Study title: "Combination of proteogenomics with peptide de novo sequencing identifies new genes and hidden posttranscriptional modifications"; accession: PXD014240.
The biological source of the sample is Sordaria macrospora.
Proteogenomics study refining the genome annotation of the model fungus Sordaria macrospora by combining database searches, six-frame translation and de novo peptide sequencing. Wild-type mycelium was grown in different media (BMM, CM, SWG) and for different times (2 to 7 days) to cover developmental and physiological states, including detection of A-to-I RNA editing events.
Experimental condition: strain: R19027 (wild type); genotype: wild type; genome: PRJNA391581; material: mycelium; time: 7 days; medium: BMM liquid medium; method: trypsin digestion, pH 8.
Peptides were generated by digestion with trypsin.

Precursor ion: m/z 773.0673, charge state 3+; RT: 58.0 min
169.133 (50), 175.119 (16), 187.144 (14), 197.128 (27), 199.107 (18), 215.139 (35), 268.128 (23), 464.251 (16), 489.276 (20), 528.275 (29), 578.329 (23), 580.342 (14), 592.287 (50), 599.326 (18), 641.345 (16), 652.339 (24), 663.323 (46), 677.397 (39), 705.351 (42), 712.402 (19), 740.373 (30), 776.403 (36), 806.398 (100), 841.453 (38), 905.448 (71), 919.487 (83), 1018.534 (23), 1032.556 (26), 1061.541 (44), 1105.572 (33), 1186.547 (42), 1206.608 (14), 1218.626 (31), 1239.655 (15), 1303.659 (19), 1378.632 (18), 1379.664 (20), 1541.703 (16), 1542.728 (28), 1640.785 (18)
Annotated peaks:
806.398 → y_7
919.487 → y_8
169.133 → a_2
705.351 → y_6
677.397 → b_7
1218.626 → y_11
197.128 → b_2
1032.556 → y_9
578.329 → b_6
489.276 → y_4
1640.785 → y_14
1541.703 → y_13
175.119 → y_1
580.342 → int. PNGLVV
Peptide call: VPPNGLVVYC[Carbamidomethyl]GEILTSEGKER
Confidence in the match: 99%
PTMs: carbamidomethylation on C10; Molecular formula: C101H165N27O33S; Monoisotopic mass: 2316.1784 Da; Precursor mass error: +0.7 ppm; Bonds covered: 11 of 20; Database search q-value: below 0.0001; Neutral mass: 2316.180 Da; Stretches of unproven order: V1-P2, P3-L6, Y9-C10, G11-E12, S16-E17, G18-E20